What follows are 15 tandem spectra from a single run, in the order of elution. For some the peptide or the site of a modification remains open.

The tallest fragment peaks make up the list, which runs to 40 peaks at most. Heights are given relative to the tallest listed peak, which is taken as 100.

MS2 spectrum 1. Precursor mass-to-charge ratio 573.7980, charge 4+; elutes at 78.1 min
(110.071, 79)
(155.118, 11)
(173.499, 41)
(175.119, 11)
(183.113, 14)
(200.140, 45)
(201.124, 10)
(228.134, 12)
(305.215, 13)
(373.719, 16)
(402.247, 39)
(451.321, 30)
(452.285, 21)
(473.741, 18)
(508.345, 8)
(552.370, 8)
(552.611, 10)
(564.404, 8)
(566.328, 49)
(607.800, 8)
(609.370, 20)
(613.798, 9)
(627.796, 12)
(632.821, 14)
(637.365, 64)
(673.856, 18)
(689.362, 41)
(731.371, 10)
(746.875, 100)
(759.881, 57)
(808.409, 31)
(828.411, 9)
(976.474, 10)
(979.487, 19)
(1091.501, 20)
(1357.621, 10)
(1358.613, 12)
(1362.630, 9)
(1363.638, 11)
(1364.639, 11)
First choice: no reliable match

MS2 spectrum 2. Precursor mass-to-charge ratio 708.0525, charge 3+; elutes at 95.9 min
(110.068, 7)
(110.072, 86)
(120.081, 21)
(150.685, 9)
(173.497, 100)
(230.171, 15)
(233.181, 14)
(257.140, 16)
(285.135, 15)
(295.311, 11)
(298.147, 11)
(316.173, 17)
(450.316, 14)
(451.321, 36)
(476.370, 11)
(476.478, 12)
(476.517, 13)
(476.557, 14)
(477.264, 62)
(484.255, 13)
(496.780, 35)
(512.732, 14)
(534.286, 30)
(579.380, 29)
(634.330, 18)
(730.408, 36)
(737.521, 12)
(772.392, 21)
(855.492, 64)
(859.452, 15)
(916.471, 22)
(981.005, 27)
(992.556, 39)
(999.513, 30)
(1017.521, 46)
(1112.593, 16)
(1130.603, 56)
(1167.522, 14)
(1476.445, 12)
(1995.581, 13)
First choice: (tmtpro)-GDGPVQ(deam)GTIHFEQK(tmtpro)
ID confidence: 99%
Could also be: -
Modified residues: a TMTpro tag on the N-terminus, deamidation on Q6 and a TMTpro tag on K14; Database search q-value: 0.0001
Peaks accounted for: 451.321: y1, 579.380: y2, 855.492: y4, 992.556: y5, 496.780: y5++, 477.264: b2, 534.286: b3, 730.408: b5, 859.452: b6, 916.471: b7, 1017.521: b8, 1130.603: b9, 634.330: b10++, 772.392: b12++, 999.513: b8-H2O, 1112.593: b9-H2O, 257.140: int(HF-CO), 285.135: int(HF), 110.072: H immonium, 120.081: F immonium

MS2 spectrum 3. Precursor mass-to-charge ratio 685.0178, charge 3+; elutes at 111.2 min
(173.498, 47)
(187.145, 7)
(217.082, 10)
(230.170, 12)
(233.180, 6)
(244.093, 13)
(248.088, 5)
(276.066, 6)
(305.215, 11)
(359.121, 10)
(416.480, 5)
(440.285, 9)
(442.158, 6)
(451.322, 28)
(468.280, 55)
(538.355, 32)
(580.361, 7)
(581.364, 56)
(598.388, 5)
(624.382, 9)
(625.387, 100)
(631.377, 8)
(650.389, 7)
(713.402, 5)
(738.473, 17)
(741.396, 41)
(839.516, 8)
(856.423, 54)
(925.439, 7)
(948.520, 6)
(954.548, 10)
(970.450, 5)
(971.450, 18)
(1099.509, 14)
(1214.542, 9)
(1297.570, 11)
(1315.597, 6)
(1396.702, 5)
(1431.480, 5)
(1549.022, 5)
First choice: (tmtpro)-YIC(cam)DN(deam)QDTISSK(tmtpro)
ID confidence: 90%
Could also be: (tmtpro)-YIC(cam)DNQ(deam)DTISSK(tmtpro), probability 5%
These differ only in where the modification sits.
Modified residues: a TMTpro tag on the N-terminus, carbamidomethylation on C3, deamidation on N5 and a TMTpro tag on K12; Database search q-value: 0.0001
Peaks accounted for, assuming the first: 451.322: y1, 538.355: y2, 625.387: y3, 738.473: y4, 839.516: y5, 954.548: y6, 468.280: b1, 581.364: b2, 741.396: b3, 856.423: b4, 971.450: b5, 1099.509: b6, 1214.542: b7, 1315.597: b8, 1297.570: b8-H2O, 440.285: a1, 713.402: a3, 217.082: int(DT), 244.093: int(N(deam)Q), 276.066: int(C(cam)D), 359.121: int(DN(deam)Q), 305.215: whole tag

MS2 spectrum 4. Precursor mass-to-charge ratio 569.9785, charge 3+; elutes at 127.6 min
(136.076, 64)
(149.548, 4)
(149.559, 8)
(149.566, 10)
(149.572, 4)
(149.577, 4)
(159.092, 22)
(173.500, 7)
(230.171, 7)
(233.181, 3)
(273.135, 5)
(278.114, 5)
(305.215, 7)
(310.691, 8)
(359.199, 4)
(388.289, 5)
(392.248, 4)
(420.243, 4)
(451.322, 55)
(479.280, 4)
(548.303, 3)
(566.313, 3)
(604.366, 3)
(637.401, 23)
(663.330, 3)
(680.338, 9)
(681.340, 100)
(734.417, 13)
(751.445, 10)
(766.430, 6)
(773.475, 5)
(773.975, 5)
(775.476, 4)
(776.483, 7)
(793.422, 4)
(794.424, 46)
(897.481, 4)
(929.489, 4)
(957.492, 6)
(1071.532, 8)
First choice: (tmtpro)-SSSDLYNWK(tmtpro)
ID confidence: 99%
Could also be: -
Modified residues: a TMTpro tag on the N-terminus and a TMTpro tag on K9; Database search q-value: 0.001
Peaks accounted for: 451.322: y1, 637.401: y2, 751.445: y3, 392.248: b1, 479.280: b2, 566.313: b3, 681.340: b4, 794.424: b5, 957.492: b6, 1071.532: b7, 310.691: y2-NH3++, 734.417: y3-NH3, 897.481: y4-NH3, 548.303: b3-H2O, 663.330: b4-H2O, 766.430: a5, 929.489: a6, 278.114: int(YN), 136.076: Y immonium, 159.092: W immonium, 305.215: whole tag

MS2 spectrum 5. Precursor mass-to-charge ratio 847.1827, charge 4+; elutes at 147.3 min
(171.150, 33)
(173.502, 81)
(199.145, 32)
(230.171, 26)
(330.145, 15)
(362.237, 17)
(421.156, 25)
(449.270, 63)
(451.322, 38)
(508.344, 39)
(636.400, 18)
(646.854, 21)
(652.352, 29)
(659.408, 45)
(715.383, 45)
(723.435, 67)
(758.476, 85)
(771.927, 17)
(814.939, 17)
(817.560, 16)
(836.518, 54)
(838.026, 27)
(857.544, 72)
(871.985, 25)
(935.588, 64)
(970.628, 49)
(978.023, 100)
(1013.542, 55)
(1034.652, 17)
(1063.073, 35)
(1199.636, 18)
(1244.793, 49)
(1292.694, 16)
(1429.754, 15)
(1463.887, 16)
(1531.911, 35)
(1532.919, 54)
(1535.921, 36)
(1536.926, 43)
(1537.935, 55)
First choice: VVETDPSPYC(cam)IVAPDTVIHC(cam)EGEPIK(tmtpro)R
ID confidence: 90%
Could also be: -
Modified residues: carbamidomethylation on C10, carbamidomethylation on C20 and a TMTpro tag on K26; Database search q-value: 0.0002
Peaks accounted for: 817.560: y4, 1292.694: y8, 646.854: y8++, 1429.754: y9, 715.383: y9++, 771.927: y10++, 871.985: y12++, 978.023: y14++, 652.352: y14+++, 1013.542: y15++, 1063.073: y16++, 1199.636: y18++, 199.145: b2, 171.150: a2, 421.156: int(PYC(cam))

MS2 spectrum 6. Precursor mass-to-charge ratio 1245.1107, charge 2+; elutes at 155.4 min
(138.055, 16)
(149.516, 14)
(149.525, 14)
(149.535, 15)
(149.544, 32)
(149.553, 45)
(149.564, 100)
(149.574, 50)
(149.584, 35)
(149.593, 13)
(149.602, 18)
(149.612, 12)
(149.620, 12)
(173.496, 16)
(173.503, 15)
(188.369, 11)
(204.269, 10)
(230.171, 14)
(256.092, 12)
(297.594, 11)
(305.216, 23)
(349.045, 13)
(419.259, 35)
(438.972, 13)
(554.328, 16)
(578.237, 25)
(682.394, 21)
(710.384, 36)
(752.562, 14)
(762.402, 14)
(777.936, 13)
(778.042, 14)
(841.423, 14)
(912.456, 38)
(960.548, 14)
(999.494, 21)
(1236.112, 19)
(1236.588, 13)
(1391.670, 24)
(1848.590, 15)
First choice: (tmtpro)-NYQMASVTSPSLVVEC(cam)GGER via the M+1 peak
ID confidence: 90%
Could also be: -
Modified residues: a TMTpro tag on the N-terminus and carbamidomethylation on C16; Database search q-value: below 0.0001
Peaks accounted for: 578.237: y5, 419.259: b1, 710.384: b3, 841.423: b4, 912.456: b5, 999.494: b6, 554.328: a2, 682.394: a3, 1236.112: p-NH3++, 305.216: whole tag

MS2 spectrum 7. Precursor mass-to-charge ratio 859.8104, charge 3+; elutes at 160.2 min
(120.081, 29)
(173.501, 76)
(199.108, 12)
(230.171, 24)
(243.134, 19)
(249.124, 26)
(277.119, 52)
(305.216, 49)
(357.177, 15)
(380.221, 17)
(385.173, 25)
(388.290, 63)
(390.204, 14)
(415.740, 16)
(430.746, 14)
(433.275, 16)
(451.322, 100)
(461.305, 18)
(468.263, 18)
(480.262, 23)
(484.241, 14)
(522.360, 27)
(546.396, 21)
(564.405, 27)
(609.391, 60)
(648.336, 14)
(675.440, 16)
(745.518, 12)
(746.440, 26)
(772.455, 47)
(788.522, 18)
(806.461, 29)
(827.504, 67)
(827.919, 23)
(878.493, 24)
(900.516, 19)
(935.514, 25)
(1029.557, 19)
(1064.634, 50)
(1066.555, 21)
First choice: (tmtpro)-QTGSTVGMQTSVETSTLLK(tmtpro) via the M+1 peak
ID confidence: 90%
Could also be: -
Modified residues: a TMTpro tag on the N-terminus and a TMTpro tag on K19; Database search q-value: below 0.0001
Peaks accounted for: 451.322: y1, 564.405: y2, 433.275: b1, 878.493: b6, 935.514: b7, 1066.555: b8, 546.396: y2-H2O, 305.216: whole tag

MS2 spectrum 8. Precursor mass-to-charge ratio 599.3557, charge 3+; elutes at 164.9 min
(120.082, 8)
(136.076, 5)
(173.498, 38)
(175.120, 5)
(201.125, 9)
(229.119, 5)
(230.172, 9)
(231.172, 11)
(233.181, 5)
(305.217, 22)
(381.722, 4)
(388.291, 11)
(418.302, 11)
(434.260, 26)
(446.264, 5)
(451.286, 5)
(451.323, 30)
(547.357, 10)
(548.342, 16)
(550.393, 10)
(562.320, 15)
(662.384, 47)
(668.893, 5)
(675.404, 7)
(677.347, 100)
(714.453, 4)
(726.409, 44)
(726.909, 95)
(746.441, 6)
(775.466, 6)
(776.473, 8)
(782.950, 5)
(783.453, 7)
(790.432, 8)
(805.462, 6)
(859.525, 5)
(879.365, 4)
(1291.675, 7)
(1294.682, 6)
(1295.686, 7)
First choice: (tmtpro)-EQDINK(tmtpro)DLVI via the M+1 peak
ID confidence: 99%
Could also be: -
Modified residues: a TMTpro tag on the N-terminus and a TMTpro tag on K6; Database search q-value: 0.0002
Peaks accounted for: 231.172: y2, 434.260: b1, 562.320: b2, 677.347: b3, 790.432: b4, 668.893: b6++, 726.409: b7++, 782.950: b8++, 662.384: int(NK(tmtpro)D), 775.466: int(DINK(tmtpro)), 305.217: whole tag, 726.909: b7++ M+1, 776.473: int(DINK(tmtpro)) M+1, 783.453: b8++ M+1

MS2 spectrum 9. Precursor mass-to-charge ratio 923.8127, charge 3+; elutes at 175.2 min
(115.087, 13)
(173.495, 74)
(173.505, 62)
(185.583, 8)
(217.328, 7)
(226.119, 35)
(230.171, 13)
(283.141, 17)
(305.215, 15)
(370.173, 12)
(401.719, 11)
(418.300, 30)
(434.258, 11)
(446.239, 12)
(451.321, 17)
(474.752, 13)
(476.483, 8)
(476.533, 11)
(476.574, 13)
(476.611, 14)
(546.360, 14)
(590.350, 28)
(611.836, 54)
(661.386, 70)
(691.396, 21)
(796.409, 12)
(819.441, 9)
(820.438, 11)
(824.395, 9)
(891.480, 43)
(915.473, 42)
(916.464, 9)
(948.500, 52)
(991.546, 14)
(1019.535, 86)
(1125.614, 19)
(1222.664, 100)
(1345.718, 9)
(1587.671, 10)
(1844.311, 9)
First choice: (tmtpro)-EGVTEAGAPQGSSAPPLPC(cam)VLSPSR via the M+1 peak
ID confidence: 90%
Could also be: -
Modified residues: a TMTpro tag on the N-terminus and carbamidomethylation on C19; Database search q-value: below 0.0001
Peaks accounted for: 446.239: y4, 915.473: y8, 1125.614: y10, 1222.664: y11, 611.836: y11++, 434.258: b1, 590.350: b3, 691.396: b4, 820.438: b5, 891.480: b6, 948.500: b7, 1019.535: b8, 991.546: a8, 226.119: int(PQ), 283.141: int(PQG), 370.173: int(PQGS), 305.215: whole tag

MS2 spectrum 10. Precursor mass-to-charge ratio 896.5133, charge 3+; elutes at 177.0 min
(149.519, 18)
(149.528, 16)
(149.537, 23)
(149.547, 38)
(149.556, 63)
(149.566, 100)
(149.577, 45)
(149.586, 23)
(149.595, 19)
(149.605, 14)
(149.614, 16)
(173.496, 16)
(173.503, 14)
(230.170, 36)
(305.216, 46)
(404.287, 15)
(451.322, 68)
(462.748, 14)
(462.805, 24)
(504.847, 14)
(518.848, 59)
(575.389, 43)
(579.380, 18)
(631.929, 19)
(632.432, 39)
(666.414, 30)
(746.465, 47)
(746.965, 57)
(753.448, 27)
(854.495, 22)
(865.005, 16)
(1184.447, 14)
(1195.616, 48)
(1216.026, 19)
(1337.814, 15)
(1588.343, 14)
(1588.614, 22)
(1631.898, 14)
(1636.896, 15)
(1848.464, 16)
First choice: (tmtpro)-K(tmtpro)WLLLNDPEDTSSGAK(tmtpro) via the M+1 peak
ID confidence: 98%
Could also be: -
Modified residues: a TMTpro tag on the N-terminus, a TMTpro tag on K1 and a TMTpro tag on K16; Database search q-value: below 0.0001
Peaks accounted for: 451.322: y1, 579.380: y3, 666.414: y4, 753.448: y5, 854.495: y6, 1195.616: y9, 518.848: b3++, 575.389: b4++, 631.929: b5++, 746.465: b7++, 305.216: whole tag, 632.432: b5++ M+1, 746.965: b7++ M+1

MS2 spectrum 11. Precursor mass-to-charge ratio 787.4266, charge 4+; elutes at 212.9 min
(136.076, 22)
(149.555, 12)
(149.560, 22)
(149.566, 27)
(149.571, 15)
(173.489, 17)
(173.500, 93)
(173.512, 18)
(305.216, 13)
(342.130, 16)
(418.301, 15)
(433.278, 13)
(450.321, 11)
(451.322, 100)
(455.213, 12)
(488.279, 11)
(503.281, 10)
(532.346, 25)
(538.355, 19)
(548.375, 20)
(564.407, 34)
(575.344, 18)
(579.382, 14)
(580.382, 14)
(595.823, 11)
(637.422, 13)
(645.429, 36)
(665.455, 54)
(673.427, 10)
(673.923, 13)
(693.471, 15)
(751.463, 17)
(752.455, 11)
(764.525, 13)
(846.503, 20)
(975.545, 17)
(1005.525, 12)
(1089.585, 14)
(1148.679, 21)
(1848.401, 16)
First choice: (tmtpro)-QVLSNENTQLNSNN(deam)GYLSTVTIK(tmtpro)
ID confidence: 60%
Could also be: (tmtpro)-QVLSNENTQLN(deam)SNNGYLSTVTIK(tmtpro), probability 15%; (tmtpro)-QVLSNENTQLNSN(deam)NGYLSTVTIK(tmtpro), probability 10%
Peaks accounted for, assuming the first: 451.322: y1, 564.407: y2, 665.455: y3, 764.525: y4, 433.278: b1, 532.346: b2, 645.429: b3, 846.503: b5, 975.545: b6, 1089.585: b7, 136.076: Y immonium, 305.216: whole tag

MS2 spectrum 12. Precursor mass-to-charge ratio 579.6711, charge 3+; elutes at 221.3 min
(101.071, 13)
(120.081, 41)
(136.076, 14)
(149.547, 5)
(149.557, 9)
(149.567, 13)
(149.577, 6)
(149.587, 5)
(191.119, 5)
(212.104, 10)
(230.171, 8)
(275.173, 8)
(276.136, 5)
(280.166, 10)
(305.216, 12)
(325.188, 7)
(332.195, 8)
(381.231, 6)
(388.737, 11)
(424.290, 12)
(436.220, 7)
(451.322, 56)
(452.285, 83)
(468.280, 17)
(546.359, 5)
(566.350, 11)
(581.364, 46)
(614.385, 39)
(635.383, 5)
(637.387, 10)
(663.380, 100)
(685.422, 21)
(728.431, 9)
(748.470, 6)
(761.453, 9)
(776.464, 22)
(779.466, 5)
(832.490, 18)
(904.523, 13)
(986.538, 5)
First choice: (tmtpro)-FPNLQFAYK(tmtpro) via the M+1 peak
ID confidence: 99%
Could also be: -
Modified residues: a TMTpro tag on the N-terminus and a TMTpro tag on K9; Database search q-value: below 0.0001
Peaks accounted for: 451.322: y1, 614.385: y2, 685.422: y3, 832.490: y4, 452.285: b1, 663.380: b3, 776.464: b4, 904.523: b5, 424.290: a1, 635.383: a3, 748.470: a4, 212.104: int(PN), 276.136: int(QF), 325.188: int(PNL), 101.071: Q immonium, 120.081: F immonium, 136.076: Y immonium, 305.216: whole tag

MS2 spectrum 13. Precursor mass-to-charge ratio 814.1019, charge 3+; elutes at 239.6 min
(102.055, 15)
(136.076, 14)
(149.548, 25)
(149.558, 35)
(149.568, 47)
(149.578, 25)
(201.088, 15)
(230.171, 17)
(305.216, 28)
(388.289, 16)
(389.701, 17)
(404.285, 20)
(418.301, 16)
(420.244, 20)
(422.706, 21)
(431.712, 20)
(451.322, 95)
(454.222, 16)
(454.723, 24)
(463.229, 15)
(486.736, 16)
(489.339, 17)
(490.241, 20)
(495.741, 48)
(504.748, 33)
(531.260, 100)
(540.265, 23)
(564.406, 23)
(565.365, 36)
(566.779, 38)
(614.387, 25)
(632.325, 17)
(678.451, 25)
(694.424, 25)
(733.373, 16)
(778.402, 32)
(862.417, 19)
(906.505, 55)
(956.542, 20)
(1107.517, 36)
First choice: (tmtpro)-ETQDEAELLTVPDGWK(tmtpro) via the M+1 peak
ID confidence: 90%
Could also be: -
Modified residues: a TMTpro tag on the N-terminus and a TMTpro tag on K16; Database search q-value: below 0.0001
Peaks accounted for: 451.322: y1, 694.424: y3, 906.505: y5, 1107.517: b7, 102.055: E immonium, 305.216: whole tag

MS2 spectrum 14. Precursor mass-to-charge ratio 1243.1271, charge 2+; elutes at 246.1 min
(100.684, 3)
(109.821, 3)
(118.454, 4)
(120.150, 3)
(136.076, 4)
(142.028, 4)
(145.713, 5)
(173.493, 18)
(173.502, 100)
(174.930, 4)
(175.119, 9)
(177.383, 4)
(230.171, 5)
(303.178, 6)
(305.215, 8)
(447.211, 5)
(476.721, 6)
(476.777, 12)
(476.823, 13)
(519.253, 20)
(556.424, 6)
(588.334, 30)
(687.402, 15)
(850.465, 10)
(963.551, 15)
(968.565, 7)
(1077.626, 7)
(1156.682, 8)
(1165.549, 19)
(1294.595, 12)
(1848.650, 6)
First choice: (tmtpro)-PADVYLIDEPSAYLDSEQR
ID confidence: 99%
Could also be: -
Modified residues: a TMTpro tag on the N-terminus; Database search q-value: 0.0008
Peaks accounted for: 175.119: y1, 303.178: y2, 519.253: y4, 1165.549: y10, 1294.595: y11, 588.334: b3, 687.402: b4, 850.465: b5, 963.551: b6, 136.076: Y immonium, 305.215: whole tag

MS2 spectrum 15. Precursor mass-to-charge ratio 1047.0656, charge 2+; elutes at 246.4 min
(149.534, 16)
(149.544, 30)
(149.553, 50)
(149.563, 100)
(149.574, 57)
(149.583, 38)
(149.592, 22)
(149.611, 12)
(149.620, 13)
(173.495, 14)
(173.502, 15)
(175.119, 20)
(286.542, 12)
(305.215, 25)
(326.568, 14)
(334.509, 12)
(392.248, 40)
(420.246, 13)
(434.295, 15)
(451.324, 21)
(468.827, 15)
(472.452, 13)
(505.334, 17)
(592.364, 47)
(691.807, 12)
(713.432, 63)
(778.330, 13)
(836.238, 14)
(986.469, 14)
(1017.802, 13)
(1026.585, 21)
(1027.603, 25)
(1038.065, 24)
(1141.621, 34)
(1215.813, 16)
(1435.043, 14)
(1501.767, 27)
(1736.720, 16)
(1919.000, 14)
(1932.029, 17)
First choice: (tmtpro)-SLSPFDDVVDQTPVIR via the M+1 peak
ID confidence: 90%
Could also be: -
Modified residues: a TMTpro tag on the N-terminus; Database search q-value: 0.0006
Peaks accounted for: 175.119: y1, 713.432: y6, 1026.585: y9, 1141.621: y10, 392.248: b1, 505.334: b2, 592.364: b3, 1038.065: p-NH3++, 305.215: whole tag

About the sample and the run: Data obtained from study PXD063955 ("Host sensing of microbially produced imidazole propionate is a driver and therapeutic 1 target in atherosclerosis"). Species: Mus musculus. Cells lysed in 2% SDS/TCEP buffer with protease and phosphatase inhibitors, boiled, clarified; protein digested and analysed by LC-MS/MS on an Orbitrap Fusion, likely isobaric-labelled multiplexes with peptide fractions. Protein digestion was performed with trypsin. Setup: Orbitrap Fusion, HCD.